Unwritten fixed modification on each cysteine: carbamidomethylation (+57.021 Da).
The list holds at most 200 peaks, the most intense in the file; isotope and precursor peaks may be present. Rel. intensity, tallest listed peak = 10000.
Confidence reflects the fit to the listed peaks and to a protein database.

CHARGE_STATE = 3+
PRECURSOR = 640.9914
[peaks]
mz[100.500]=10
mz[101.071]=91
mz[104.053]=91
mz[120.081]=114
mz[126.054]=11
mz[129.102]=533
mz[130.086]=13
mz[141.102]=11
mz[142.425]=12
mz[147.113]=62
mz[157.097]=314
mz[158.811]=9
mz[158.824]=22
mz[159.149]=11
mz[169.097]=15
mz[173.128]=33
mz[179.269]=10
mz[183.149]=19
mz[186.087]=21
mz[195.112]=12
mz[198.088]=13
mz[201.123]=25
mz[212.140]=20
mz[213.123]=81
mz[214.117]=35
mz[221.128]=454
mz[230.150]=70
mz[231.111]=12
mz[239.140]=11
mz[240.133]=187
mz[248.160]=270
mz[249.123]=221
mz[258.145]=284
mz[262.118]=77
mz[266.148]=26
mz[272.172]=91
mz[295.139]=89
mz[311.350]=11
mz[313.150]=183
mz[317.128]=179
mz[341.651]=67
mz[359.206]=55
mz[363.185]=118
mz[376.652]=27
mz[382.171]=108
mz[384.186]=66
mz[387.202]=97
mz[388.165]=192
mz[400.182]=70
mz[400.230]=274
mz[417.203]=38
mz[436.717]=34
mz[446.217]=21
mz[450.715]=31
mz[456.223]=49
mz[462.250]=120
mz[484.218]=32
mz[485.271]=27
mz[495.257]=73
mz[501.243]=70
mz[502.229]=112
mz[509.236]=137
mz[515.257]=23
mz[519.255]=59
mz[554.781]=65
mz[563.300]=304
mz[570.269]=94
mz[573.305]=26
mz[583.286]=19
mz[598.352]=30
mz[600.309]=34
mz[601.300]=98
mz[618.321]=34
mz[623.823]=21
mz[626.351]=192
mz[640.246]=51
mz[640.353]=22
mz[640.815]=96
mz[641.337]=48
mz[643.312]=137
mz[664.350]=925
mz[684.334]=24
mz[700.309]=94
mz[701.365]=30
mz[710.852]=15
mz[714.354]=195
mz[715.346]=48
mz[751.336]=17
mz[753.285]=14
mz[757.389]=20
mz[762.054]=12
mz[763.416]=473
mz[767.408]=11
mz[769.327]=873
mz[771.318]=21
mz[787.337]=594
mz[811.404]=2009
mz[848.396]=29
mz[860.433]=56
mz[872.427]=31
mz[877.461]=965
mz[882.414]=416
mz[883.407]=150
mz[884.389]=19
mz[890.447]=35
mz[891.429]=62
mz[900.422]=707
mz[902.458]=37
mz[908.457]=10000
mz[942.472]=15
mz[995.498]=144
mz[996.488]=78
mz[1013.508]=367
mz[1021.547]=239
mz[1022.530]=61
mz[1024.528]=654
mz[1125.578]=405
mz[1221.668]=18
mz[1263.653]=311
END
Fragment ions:
y2 +PR: 272.172
y3 +Q: 400.230
y4 +D: 515.257
y5 +Q: 643.312
y6 +A: 714.354
y7 +P: 811.404
y8 +P: 908.457
y9 +L: 1021.547
y11 +SL: 1221.668
y14^2 +PSQ: 767.408
b3 +MGQ: 317.128
b4 +A: 388.165
b7 +PSQ: 700.309
b8 +S: 787.337
b9 +L: 900.422
b10 +L: 1013.508
y4-H2O^2: 249.123
y8-H2O: 890.447
y8-NH3: 891.429
y8-NH3^2: 446.217
b8-H2O: 769.327
b9-H2O: 882.414
b10-H2O: 995.498
b10-NH3: 996.488
a9: 872.427
internal AP-CO: 141.102
internal AP: 169.097
internal SL-CO: 173.128
internal GQ: 186.087
internal PP: 195.112
internal SL: 201.123
internal PPA: 266.148
internal PSQ-H2O: 295.139
internal PSQ: 313.150
internal QAPS: 384.186
internal PSQS: 400.182
internal PPAQD: 509.236
internal PSQSLL: 626.351
imm Q: 101.071
imm M: 104.053
Candidate peptides:
1) MGQAPSQSLLPPAQDQPR (confidence 0.99)
Molecular formula: C81H133N25O27S | Monoisotopic mass: 1919.9523 Da | Error: +0.0 ppm | Matched intensity: 67% | Taxon: Homo sapiens | Observed mass: 1919.952 Da

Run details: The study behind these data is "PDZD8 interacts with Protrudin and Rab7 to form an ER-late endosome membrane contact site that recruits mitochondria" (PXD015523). The sample was obtained from Homo sapiens. Experimental condition: strain: HCT116; material: cells; treatment: DSP crosslinking; extract: immunoprecipitation, on-bead tryptic digest. The proteins had been digested by trypsin. These spectra were measured on Q Exactive Plus. Where isotope peaks gave a fragment's charge, it was converted to its singly charged m/z.